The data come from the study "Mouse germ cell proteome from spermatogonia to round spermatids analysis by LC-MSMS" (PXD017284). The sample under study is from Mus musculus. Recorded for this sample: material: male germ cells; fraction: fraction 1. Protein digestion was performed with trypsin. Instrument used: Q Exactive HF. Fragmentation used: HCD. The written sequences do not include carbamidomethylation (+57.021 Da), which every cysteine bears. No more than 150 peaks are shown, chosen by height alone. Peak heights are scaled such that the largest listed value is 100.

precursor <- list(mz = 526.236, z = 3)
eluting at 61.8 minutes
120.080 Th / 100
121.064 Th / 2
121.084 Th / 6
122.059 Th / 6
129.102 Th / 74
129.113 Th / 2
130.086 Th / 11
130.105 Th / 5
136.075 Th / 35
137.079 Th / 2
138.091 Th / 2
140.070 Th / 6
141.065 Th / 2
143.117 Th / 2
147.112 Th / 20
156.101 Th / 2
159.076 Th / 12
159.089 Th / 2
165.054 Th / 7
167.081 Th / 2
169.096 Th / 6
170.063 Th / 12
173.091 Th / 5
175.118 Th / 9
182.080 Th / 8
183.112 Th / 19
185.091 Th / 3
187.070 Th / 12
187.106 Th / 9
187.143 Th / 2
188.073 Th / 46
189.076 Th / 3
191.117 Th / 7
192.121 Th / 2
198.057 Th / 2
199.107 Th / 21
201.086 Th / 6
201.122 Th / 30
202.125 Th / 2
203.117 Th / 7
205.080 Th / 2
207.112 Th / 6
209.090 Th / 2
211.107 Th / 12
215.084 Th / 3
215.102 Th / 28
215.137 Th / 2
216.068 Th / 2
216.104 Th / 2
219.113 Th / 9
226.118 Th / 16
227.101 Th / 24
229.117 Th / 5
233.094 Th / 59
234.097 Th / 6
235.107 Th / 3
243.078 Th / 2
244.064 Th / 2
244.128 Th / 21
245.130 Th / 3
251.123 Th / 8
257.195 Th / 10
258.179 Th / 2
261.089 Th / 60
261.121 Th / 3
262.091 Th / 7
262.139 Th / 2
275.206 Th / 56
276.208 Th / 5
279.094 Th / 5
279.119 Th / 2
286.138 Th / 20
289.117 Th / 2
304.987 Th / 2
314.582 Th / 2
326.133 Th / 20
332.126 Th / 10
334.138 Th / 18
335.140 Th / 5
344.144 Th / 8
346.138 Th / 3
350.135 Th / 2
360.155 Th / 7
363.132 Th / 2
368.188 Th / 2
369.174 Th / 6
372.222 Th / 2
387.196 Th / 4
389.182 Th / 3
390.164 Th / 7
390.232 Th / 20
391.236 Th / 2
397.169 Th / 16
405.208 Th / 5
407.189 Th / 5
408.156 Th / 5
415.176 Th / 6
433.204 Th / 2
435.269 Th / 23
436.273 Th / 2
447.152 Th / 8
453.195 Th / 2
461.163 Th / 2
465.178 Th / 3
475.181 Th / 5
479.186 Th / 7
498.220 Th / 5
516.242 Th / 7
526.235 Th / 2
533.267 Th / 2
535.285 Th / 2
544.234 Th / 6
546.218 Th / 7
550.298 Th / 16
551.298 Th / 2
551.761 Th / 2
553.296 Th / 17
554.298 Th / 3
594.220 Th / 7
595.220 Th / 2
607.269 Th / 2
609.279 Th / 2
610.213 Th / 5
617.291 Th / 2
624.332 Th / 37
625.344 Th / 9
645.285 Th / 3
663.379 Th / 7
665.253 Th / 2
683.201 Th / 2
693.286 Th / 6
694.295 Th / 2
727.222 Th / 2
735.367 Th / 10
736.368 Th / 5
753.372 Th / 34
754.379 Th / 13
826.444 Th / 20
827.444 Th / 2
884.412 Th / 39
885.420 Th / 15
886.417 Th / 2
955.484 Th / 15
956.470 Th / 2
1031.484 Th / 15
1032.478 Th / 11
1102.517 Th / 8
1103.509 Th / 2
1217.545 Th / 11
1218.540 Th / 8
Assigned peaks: y1 +K (147.112); y2 +K (275.206); y3 +D (390.232); y4 +Y (553.296); y5 +A (624.332); y6 +E (753.372); y7 +M (884.412); y8 +F (1031.484); y8^2 (516.242); y9 +A (1102.517); y9^2 (551.761); y10 +D (1217.545); y10^2 (609.279); b2 +ME (261.089); b3 +V (360.155); b4 +D (475.181); b5 +A (546.218); b6 +F (693.286); y1-H2O (129.102); y1-NH3 (130.086); y2-H2O (257.195); y2-NH3 (258.179); y3-H2O (372.222); y3-NH3^2 (187.106); y4-H2O (535.285); y6-H2O (735.367); y6-H2O^2 (368.188); b2-H2O (243.078); a2 (233.094); precursor^3 (526.235); int. DA-CO (159.076); int. EA-CO (173.091); int. DA (187.070); int. AF-CO (191.117); int. EA (201.086); int. EV-CO (201.122); int. AY-CO (207.112); int. EV-H2O (211.107); int. VD (215.102); int. AF (219.113); int. EV (229.117); int. AY (235.107); int. DK (244.128); int. YD (279.094); int. VDA (286.138); int. EVD-H2O (326.133); int. MEA (332.126); int. DAF (334.138); int. EVD (344.144); int. AYD (350.135); int. YDK (407.189); int. FME (408.156); int. EVDA (415.176); int. VDAF (433.204); int. DAFM (465.178); imm. F (120.080); imm. Y (136.075); imm. F isotope (121.084); y1-H2O isotope (130.105); imm. Y isotope (137.079); int. AF-CO isotope (192.121); int. EV-CO isotope (202.125); int. VD isotope (216.104); a2 isotope (234.097); int. DK isotope (245.130); b2 isotope (262.091); y2 isotope (276.208); int. DAF isotope (335.140); y3 isotope (391.236); y4 isotope (554.298); b6 isotope (694.295); y6-H2O isotope (736.368); y6 isotope (754.379); y7 isotope (885.420); y7 2nd isotope (886.417); y10 isotope (1218.540)
Suggested sequence: MEVDAFMEAYDKK
ID confidence: 99%
Molecular formula: C69H105N15O23S2
Share of listed intensity explained: 69%
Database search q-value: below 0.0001
Taxon: Mus musculus
Residues the ladder does not order: M1-E2